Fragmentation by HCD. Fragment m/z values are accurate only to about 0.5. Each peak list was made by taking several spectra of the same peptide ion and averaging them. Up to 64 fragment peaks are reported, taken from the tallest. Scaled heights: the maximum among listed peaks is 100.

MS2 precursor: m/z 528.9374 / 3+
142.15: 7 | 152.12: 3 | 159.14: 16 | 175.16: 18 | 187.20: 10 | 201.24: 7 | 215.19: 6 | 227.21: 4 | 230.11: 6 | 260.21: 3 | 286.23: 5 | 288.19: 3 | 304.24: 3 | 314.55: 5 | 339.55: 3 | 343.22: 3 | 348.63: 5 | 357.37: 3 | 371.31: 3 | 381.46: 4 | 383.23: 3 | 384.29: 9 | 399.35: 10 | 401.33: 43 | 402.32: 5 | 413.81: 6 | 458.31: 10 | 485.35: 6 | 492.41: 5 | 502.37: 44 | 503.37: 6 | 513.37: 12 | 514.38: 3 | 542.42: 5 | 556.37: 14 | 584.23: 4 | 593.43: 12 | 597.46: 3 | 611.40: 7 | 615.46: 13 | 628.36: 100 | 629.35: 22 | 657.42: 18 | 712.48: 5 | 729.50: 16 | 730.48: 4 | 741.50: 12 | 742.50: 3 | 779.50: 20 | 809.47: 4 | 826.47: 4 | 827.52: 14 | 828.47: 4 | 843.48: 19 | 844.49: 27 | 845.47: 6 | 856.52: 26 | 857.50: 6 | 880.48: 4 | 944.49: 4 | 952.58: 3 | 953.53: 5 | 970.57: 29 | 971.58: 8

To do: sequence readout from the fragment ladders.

The uncharged mass of the precursor at m/z 528.9374 (3+) is 1583.790 Da.

The y ladder begins at 19.018 (water plus a proton) and is read from the C-terminus:
y1 175.16: +156.14 = R
y2 304.24: +129.08 = E
y3 401.33: +97.09 = P
y4 502.37: +101.04 = T
y5 615.46: +113.09 = L/I
y6 729.50: +114.04 = N
y7 844.49: +114.99 = D
What is left from the last y ion to MH+: 740.31 = a stretch that the mass alone does not identify

b series read N-terminus first; origin at a proton (1.007):
b? 399.35: +398.34 = a stretch that the mass alone does not identify
b? 513.37: +114.02 = N
b? 628.36: +114.99 = D
b? 741.50: +113.14 = L/I
b? 856.52: +115.02 = D
b? 970.57: +114.05 = N

The steps fix (398.34 Da)NDLDNLTPER, where a mass stands for residues that they leave open. L stands for leucine or isoleucine, which have the same mass.

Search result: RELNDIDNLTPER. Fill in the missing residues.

Gap 398.34 -> REL (398.228)
Peptide mass: 1583.790 Da (calculated).

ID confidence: confident, 99%
Peak annotations:
175.16  y1
201.24  y3++
304.24  y2
384.29  y3-NH3
399.35  b3
401.33  y3
402.32  y3 iso1
502.37  y4
503.37  y4 iso1
513.37  b4
514.38  b4 iso1
542.42  b9++
597.46  y5-H2O
611.40  b5-NH3
615.46  y5
628.36  b5
629.35  b5 iso1
712.48  y6-NH3
729.50  y6
730.48  y6 iso1
741.50  b6
742.50  b6 iso1
826.47  y7-H2O
827.52  y7-NH3
828.47  y7-NH3 iso1
844.49  y7
845.47  y7 iso1
856.52  b7
857.50  b7 iso1
952.58  b8-H2O
953.53  b8-NH3
970.57  b8
971.58  b8 iso1